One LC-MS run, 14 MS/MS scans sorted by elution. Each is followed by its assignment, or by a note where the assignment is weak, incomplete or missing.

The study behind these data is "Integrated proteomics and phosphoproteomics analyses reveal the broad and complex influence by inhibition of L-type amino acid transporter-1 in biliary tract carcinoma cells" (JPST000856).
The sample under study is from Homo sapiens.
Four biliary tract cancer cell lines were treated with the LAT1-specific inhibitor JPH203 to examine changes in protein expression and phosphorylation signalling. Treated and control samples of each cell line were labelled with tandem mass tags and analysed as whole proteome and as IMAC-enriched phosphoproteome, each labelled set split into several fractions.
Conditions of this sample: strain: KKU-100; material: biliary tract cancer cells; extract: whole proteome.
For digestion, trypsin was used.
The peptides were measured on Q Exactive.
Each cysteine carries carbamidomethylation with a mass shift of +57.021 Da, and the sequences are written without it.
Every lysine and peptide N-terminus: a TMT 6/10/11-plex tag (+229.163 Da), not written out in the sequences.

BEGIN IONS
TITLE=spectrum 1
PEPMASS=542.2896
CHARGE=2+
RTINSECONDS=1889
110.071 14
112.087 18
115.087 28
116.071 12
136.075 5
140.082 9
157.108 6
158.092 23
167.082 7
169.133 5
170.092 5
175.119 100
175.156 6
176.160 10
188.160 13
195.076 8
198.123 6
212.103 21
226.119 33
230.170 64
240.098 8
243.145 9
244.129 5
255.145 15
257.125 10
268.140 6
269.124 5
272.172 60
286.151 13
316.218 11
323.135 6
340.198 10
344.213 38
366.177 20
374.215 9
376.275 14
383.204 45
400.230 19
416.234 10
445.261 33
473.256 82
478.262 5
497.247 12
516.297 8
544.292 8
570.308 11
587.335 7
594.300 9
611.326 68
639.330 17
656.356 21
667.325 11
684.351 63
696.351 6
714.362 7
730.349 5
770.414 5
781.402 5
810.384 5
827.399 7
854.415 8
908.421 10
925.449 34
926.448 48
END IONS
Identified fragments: 175.12: y1 +R | 400.23: y3 +PQ | 611.33: y5 +PN | 344.21: b1 +N | 473.26: b2 +E | 570.31: b3 +P | 684.35: b4 +N | 781.40: b5 +P | 157.11: y1-18 | 158.09: y1-17 | 286.15: y2-17 | 383.20: y3-17 | 497.25: y4-17 | 594.30: y5-17 | 667.33: b4-17 | 316.22: a1 | 445.26: a2 | 656.36: a4 | 198.12: PQ-28 internal | 212.10: PN internal | 226.12: PQ internal | 112.09: R-17 immonium | 230.17: intact tag
Possible identities:
1. NEPNPQR (85%)
2. none of these (15%)

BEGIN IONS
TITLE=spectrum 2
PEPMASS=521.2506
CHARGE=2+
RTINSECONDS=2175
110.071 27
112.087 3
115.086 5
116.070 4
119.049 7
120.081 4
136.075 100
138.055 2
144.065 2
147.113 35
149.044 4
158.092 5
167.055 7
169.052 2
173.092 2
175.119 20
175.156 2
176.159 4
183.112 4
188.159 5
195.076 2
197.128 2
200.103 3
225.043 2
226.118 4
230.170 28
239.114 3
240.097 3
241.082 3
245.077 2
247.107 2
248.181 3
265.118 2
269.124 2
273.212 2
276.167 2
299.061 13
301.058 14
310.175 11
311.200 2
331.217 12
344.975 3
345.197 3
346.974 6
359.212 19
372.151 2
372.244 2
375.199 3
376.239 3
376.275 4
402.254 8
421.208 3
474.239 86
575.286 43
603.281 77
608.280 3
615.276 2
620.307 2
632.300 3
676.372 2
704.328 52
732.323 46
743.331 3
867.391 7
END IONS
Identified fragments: nothing assigned
Possible identities: no reliable match

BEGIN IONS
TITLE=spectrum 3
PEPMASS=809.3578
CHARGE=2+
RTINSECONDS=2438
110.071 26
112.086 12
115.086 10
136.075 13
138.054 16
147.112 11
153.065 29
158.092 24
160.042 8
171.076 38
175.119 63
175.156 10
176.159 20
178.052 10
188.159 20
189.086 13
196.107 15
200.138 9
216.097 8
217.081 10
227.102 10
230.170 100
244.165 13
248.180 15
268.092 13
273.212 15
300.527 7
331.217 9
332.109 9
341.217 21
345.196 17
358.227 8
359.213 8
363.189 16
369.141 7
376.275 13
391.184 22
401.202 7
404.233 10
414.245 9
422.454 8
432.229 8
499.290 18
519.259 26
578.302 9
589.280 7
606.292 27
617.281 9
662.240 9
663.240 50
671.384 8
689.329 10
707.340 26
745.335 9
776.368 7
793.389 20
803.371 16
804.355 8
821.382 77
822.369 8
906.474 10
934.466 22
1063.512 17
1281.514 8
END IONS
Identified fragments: nothing assigned
Possible identities: no peptide assigned

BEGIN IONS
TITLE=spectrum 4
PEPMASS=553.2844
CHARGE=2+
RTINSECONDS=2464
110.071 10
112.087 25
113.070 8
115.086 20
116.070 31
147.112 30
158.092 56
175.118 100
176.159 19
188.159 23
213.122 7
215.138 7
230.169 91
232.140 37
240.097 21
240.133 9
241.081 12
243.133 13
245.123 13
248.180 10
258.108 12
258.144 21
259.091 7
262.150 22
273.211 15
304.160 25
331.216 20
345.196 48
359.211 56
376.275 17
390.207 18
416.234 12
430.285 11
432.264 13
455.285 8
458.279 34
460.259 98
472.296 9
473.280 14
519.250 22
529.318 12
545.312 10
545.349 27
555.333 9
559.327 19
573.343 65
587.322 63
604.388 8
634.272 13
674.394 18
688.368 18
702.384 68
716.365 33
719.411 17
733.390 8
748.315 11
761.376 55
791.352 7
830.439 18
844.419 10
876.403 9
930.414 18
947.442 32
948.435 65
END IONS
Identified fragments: 175.12: y1 +R | 262.15: y2 +S | 390.21: y3 +Q | 519.25: y4 +E | 761.38: y6 +LE | 345.20: b1 +D | 458.28: b2 +L | 587.32: b3 +E | 716.37: b4 +E | 844.42: b5 +Q | 158.09: y1-17 | 245.12: y2-17 | 430.29: a2 | 559.33: a3 | 688.37: a4 | 112.09: R-17 immonium | 230.17: intact tag
Possible identities:
1. DLEEQSR (80%)
2. none of these (20%)

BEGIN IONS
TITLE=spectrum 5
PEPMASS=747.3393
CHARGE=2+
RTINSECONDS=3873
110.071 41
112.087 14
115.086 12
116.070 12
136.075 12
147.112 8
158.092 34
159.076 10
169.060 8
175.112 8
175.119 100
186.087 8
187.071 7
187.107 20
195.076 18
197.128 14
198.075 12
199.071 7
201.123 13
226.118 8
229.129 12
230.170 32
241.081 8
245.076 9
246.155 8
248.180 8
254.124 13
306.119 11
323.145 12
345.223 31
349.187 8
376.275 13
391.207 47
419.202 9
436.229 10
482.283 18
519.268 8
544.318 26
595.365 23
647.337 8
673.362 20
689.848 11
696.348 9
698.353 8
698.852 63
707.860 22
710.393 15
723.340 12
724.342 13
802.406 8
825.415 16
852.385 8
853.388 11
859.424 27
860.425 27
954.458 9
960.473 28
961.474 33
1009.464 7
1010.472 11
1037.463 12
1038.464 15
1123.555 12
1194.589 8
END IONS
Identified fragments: nothing assigned
Possible identities: no peptide assigned

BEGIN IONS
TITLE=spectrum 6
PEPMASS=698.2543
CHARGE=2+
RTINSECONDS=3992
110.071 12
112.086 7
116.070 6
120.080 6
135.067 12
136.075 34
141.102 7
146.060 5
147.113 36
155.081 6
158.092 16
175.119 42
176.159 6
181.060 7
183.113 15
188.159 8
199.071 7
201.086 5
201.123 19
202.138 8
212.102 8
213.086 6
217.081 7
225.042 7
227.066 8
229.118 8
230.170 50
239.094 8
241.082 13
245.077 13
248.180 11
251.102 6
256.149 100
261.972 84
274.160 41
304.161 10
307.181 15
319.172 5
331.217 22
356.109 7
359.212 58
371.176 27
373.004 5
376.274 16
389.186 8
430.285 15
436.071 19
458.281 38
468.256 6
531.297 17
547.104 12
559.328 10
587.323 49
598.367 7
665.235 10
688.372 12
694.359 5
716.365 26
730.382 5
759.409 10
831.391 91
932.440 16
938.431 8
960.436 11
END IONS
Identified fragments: nothing assigned
Possible identities: not identified

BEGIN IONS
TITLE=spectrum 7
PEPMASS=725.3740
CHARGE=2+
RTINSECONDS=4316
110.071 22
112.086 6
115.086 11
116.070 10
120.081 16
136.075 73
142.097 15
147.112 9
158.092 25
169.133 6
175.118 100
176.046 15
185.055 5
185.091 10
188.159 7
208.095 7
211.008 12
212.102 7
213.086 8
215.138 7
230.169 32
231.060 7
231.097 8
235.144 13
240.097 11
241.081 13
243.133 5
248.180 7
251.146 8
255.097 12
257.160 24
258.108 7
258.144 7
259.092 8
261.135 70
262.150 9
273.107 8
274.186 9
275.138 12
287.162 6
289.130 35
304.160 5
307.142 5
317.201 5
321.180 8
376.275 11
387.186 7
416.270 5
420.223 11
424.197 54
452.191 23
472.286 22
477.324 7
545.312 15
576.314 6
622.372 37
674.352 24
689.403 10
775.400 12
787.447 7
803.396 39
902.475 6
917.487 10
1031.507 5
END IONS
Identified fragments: nothing assigned
Possible identities: no reliable match

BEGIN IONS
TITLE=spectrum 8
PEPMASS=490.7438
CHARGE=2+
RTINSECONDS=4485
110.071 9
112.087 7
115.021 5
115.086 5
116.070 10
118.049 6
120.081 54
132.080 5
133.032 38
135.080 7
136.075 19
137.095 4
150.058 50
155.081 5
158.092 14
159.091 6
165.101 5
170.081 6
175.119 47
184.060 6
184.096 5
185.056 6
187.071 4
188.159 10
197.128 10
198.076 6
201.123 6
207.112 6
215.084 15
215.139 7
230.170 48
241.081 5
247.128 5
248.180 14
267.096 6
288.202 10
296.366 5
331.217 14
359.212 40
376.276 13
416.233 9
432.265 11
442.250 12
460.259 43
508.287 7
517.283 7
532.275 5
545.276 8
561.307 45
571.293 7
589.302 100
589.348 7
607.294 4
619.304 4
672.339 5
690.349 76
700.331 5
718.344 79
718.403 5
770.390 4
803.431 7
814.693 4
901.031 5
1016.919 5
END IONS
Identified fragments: nothing assigned
Possible identities: no confident match

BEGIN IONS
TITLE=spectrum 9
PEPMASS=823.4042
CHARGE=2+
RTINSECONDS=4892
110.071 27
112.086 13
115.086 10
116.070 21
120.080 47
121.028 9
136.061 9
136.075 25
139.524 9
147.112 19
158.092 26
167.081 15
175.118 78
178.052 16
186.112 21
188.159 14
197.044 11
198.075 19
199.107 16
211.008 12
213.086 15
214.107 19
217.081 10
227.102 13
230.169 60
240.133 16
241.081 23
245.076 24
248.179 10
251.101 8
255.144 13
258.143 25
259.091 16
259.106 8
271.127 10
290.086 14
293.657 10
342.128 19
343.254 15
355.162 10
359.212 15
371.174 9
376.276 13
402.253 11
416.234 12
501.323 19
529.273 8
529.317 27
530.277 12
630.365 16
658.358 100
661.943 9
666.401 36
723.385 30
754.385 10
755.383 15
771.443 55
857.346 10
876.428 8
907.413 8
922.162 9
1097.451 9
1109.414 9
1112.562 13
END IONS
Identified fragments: nothing assigned
Possible identities: none found

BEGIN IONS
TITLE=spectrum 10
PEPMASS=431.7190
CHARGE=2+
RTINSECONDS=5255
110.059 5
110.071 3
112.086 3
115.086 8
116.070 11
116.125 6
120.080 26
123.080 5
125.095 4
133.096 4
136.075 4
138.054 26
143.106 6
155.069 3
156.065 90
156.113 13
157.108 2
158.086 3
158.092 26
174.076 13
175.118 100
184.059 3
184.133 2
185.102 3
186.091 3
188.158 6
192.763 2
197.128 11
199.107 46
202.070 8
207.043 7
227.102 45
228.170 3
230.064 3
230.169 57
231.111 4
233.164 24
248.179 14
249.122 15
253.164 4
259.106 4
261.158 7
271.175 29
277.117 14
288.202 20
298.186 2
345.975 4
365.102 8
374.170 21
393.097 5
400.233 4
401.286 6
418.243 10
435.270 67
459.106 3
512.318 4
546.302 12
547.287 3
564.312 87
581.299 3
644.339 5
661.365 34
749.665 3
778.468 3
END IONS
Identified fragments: nothing assigned
Possible identities: not identified

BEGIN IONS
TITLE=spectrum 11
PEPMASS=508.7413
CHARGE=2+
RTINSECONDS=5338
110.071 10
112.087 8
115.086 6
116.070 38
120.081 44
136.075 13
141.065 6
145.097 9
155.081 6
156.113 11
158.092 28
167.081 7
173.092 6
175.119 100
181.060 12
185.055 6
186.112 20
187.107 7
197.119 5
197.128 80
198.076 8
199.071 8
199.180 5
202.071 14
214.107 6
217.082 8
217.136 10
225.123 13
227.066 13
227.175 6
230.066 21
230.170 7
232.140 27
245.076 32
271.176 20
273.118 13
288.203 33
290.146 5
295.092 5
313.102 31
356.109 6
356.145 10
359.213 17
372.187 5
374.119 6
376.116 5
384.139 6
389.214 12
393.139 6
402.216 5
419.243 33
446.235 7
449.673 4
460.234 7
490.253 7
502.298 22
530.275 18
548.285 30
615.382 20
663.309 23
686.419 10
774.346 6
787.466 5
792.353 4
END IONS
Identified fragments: nothing assigned
Possible identities: unidentified

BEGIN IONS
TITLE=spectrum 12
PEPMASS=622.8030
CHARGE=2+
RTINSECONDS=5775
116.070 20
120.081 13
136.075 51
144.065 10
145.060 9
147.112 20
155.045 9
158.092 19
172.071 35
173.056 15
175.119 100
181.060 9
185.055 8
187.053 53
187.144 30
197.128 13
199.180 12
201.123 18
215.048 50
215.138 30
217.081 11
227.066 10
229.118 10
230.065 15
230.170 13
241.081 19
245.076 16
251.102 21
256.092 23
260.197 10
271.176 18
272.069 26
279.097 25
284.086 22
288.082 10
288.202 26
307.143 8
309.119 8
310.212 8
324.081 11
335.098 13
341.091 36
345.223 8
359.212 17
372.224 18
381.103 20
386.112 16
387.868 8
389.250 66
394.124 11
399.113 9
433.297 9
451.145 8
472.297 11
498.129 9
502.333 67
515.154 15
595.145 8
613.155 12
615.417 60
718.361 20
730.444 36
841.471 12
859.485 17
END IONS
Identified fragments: nothing assigned
Possible identities: no confident match

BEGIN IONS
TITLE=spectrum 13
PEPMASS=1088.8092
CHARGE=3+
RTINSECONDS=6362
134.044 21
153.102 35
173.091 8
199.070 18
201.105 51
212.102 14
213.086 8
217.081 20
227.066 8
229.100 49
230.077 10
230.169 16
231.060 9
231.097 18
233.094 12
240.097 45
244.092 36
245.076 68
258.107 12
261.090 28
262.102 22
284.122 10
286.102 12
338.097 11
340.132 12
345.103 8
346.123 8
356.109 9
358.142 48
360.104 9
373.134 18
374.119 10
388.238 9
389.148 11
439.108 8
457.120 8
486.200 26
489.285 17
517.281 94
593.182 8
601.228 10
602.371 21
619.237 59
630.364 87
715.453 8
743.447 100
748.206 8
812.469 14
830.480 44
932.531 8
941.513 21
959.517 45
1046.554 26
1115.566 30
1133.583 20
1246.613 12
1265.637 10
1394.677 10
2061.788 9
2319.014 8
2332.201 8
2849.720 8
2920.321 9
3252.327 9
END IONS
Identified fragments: nothing assigned
Possible identities: not identified

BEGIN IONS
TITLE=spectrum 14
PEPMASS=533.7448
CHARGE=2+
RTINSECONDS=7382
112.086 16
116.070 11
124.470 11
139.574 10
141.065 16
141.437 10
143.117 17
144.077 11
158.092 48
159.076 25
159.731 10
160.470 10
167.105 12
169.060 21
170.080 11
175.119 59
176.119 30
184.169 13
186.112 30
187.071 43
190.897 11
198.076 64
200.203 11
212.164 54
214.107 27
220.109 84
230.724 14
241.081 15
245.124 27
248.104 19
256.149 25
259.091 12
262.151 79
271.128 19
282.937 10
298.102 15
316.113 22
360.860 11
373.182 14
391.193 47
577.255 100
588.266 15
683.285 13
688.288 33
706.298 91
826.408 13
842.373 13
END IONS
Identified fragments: nothing assigned
Possible identities: unassigned